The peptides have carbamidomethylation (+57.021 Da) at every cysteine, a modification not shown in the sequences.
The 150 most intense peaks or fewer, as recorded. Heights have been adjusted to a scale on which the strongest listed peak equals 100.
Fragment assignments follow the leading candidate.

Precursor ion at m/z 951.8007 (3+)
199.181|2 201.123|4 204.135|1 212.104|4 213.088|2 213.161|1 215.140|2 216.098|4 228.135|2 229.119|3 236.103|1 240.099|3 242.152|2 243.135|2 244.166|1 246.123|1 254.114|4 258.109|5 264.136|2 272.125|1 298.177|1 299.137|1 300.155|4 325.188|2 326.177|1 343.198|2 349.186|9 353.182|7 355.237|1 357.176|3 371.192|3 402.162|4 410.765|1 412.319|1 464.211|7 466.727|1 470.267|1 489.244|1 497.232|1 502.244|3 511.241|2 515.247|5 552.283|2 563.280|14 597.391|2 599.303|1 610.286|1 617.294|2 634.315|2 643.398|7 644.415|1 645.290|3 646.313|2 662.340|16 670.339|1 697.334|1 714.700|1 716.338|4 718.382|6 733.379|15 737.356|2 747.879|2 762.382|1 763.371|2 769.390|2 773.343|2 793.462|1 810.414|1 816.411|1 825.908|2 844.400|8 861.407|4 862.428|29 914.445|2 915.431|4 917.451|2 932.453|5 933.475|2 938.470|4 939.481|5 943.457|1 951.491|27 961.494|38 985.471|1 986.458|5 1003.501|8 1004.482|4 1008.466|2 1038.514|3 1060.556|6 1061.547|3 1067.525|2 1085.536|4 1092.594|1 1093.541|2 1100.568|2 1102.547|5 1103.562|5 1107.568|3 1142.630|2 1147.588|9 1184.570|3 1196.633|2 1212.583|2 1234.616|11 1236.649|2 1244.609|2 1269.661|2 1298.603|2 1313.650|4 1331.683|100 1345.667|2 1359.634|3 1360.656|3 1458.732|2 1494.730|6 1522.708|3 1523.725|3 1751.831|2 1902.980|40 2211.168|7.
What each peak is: 349.186 -> y3 +SSR; 464.211 -> y4 +D; 563.280 -> y5 +V; 662.340 -> y6 +V; 733.379 -> y7 +A; 862.428 -> y8 +E; 961.494 -> y9 +V; 1060.556 -> y10 +V; 1147.588 -> y11 +S; 1234.616 -> y12 +S; 1331.683 -> y13 +P; 1494.730 -> y14 +Y; 747.879 -> y14^2+; 1751.831 -> y16 +EQ; 216.098 -> b2 +NT; 402.162 -> b4 +GE; 515.247 -> b5 +L; 861.407 -> b8 +FAQ; 932.453 -> b9 +A; 1003.501 -> b10 +A; 1102.547 -> b11 +V; 1359.634 -> b13 +EQ; 1522.708 -> b14 +Y; 1313.650 -> y13-18; 917.451 -> y17-17^2+; 497.232 -> b5-18; 645.290 -> b6-17; 716.338 -> b7-17; 844.400 -> b8-17; 914.445 -> b9-18; 915.431 -> b9-17; 985.471 -> b10-18; 986.458 -> b10-17; 1085.536 -> b11-17; 201.123 -> internal VE-28; 215.140 -> internal EL-28; 229.119 -> internal VE; 240.099 -> internal EQ-18; 242.152 -> internal AAV; 243.135 -> internal EL; 254.114 -> internal PSS-18; 258.109 -> internal EQ; 272.125 -> internal PSS; 300.155 -> internal GEL; 357.176 -> internal VEQ; 371.192 -> internal AAVE; 599.303 -> internal PSSVVE
Assignment: NTGELFAQAAVEQYPSSVVEAVVDSSR (0.99)
Modifications: none; Error: -0.9 ppm; Backbone bonds with an ion: 19 of 26; Source protein: Adaptin ear-binding coat-associated protein 2 (necap2, F1RAQ5); Taxon: Danio rerio

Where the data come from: The sample comes from Danio rerio. Conditions of this sample: material: regenerating mandible tissue. Peptides were produced with trypsin as the protease. The measurements were made on Q Exactive HF. Processing: isotope clusters collapsed and converted to charge 1; other peaks left as measured.